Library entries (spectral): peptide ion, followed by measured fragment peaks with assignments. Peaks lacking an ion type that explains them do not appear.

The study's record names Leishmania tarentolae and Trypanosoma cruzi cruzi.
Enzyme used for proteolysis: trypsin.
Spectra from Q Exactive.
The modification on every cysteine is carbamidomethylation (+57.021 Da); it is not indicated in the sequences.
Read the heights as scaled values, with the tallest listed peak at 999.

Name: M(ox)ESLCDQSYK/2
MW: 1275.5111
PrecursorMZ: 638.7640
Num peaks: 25
129.103 269 y1-H2O
130.087 159 y1-NH3
133.044 304 imm(C(cam))
136.076 260 imm(Y)
147.114 457 y1
213.088 233 b2-CH4SO
249.091 834 a2
259.075 365 b2-H2O
276.066 114 int(CD)
277.086 711 b2
300.119 147 b3-CH4SO
310.177 236 y2
346.109 214 b3-H2O
364.119 236 b3
397.209 388 y3
404.125 121 int(CDQ)
507.259 93 y4-H2O
508.240 223 y4-NH3
525.268 210 y4
783.299 65 y6-NH3
800.328 718 y6
913.410 464 y7
982.426 73 y8-H2O
1000.444 999 y8
1129.482 198 y9
Conf.: 99%

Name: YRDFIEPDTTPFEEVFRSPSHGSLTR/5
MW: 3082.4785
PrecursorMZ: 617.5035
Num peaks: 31
213.087 384 int(PD)
217.082 33 int(DT)
217.134 215 int(PF-CO)
245.129 116 int(PF)
296.125 130 int(PDT-H2O)
303.145 44 b2-NH3
314.135 161 int(PDT)
320.171 36 b2
335.686 30 y6++
374.171 65 int(PFE)
415.182 91 int(PDTT)
435.199 125 b3
476.282 43 y4
533.304 192 y5
554.273 92 a4
582.268 503 b4
622.828 41 y11++
667.357 178 a5
672.363 47 y12++
695.351 505 b5
736.886 69 y13++
796.399 192 a6
801.406 96 y14++
824.395 999 b6
854.443 36 y8
874.942 75 y15++
923.467 212 y16++
941.484 30 y9
1024.521 29 y18++
1036.475 84 b8
1119.509 34 b9-H2O
Conf.: 99%

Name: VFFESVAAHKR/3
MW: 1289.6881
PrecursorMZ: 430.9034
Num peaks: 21
102.055 53 imm(E)
110.072 34 imm(H)
120.081 999 imm(F)
159.113 43 int(SV-CO)
175.119 207 y1
187.108 26 int(SV)
219.149 309 a2
247.144 72 b2
249.123 151 int(FE-CO)
267.149 104 int(FF-CO)
277.119 122 int(FE)
295.144 52 int(FF)
303.214 29 y2
346.140 48 int(FES-H2O)
364.150 46 int(FES)
440.270 34 y3
511.310 77 y4
582.347 167 y5
681.418 50 y6
768.448 181 y7
897.492 64 y8
Conf.: 99%